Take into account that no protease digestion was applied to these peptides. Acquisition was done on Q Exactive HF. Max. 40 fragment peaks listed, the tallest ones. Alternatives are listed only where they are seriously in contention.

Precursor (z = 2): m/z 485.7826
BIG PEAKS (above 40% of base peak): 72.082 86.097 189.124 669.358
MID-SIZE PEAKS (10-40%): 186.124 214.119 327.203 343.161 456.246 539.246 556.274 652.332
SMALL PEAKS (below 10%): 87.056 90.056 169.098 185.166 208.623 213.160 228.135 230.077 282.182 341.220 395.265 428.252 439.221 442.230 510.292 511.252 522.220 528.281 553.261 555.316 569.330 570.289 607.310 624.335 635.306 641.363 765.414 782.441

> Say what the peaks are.
y_1 90.056
y_2 189.124
b_2 214.119
b_3 327.203
b_4 442.230
b_5 556.274
b_6 669.358
b_7 782.441
b_5-NH3 539.246
b_6-NH3 652.332
b_7-NH3 765.414
a_1 87.056
a_2 186.124
a_5 528.281
a_6 641.363
int(VI-CO) 185.166
int(VI) 213.160
int(NL) 228.135
int(DN) 230.077
int(NLI) 341.220
int(IDN) 343.161
int(IDNL) 456.246
immonium V 72.082
immonium L/I 86.097

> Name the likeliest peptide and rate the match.
NVIDNLIVA
P(correct): 99%

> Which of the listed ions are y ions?
y1 and y2.

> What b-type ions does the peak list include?
b2, b3, b4, b5, b6 and b7.

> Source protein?
Interleukin enhancer-binding factor 2 (ILF2, Q12905), residues 83 to 91.